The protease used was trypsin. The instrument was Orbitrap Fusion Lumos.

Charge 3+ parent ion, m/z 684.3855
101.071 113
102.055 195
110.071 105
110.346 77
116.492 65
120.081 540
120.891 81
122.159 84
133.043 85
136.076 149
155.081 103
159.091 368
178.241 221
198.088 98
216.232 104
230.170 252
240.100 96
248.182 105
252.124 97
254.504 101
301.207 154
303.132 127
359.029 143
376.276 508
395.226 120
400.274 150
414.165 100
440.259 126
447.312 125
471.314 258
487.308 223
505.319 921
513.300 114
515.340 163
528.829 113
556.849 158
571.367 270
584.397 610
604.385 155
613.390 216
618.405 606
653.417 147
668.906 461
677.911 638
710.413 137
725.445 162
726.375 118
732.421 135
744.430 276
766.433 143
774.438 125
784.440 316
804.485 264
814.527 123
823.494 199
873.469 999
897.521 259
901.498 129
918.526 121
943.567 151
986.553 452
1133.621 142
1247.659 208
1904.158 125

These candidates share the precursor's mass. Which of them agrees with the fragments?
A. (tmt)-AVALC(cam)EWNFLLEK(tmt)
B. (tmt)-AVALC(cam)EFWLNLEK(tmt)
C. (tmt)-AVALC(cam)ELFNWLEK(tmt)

(tmt)-AVALC(cam)ELFNWLEK(tmt), listed as C.

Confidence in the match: 99%
Ion assignments: 873.469 -> b6+, 505.319 -> y2+, 584.397 -> b4+, 618.405 -> y3+, 120.081 -> F immonium, 376.276 -> y1+, 986.553 -> b7+, 159.091 -> W immonium, 744.430 -> b5+, 804.485 -> y4+, 471.314 -> b3+, 230.170 -> intact tag, 487.308 -> y2-H2O+, 1247.659 -> b9+, 102.055 -> E immonium, 301.207 -> b1+, 400.274 -> b2+, 1133.621 -> b8+, 901.498 -> y5-NH3+, 918.526 -> y5+, 133.043 -> C(cam) immonium